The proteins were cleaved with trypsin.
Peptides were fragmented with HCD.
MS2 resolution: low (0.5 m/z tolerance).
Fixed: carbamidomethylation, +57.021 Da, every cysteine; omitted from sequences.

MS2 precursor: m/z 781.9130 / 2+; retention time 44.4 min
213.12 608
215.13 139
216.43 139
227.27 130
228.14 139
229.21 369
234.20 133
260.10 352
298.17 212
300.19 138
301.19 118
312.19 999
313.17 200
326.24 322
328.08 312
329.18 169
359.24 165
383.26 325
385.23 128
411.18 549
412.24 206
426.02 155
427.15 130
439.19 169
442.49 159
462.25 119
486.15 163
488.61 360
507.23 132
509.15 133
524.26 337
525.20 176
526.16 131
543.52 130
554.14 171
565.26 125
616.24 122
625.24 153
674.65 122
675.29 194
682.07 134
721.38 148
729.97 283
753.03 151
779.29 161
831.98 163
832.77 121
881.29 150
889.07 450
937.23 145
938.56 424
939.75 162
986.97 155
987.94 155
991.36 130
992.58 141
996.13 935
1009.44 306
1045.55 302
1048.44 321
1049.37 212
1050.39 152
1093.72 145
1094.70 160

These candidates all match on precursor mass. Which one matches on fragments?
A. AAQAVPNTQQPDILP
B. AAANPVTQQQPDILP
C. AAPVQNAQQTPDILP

B, AAANPVTQQQPDILP.

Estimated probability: 0.99
Annotation: 229.21: y2, 554.14: y5, 938.56: y8, 328.08: b4, 524.26: b6, 625.24: b7, 881.29: b9, 1009.44: b10, 439.19: y4-H2O, 507.23: b6-NH3, 991.36: b10-H2O, 300.19: a4, 939.75: y8 iso1